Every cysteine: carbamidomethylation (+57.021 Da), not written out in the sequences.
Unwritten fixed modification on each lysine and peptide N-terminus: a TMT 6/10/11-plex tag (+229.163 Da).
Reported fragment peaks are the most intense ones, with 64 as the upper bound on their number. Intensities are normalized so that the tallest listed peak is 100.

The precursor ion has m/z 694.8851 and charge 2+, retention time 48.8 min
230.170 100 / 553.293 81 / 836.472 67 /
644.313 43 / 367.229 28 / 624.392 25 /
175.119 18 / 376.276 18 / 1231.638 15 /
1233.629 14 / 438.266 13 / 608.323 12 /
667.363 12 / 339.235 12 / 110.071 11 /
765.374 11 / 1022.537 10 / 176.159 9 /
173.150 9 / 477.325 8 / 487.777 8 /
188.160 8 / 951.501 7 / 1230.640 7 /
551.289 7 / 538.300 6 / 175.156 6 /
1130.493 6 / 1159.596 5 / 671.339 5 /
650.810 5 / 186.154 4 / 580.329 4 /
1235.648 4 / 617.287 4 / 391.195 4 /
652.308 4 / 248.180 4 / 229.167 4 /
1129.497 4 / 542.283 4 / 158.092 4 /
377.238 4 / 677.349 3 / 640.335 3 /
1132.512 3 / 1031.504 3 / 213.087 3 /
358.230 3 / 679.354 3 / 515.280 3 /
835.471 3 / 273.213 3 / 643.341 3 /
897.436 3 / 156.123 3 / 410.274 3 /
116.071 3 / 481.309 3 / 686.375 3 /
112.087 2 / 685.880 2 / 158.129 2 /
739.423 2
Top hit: HADPDFTK, 0.99
Modified residues: only the fixed ones
Share of listed intensity explained: 58%
From protein: Inter-alpha-trypsin inhibitor heavy chain 2 (ITIH2, A0AAA9RW75)
Location: 647-654
Residues the ladder does not order: none
Marked peaks: 110.071 (imm H), 213.087 (int DP), 230.170 (tag ion), 339.235 (a1+), 367.229 (b1+), 376.276 (y1+), 410.274 (a2+), 438.266 (b2+), 477.325 (y2+), 553.293 (b3+), 624.392 (y3+), 685.880 (p-H2O++), 686.375 (p-NH3++), 739.423 (y4+), 765.374 (b5+), 836.472 (y5+), 951.501 (y6+), 1022.537 (y7+)

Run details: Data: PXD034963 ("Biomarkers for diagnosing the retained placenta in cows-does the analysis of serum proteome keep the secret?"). Biological source: Bos taurus. The study asked whether the serum proteome of dairy cows reveals biomarkers of retained placenta. Serum collected 12-24 h after calving from 9 cows with retained placenta and 6 with physiologic puerperium was compared by TMT-labelled LC-MS/MS, with each run holding five samples plus a pooled internal standard. The digest was prepared with trypsin. Data acquired on Q Exactive.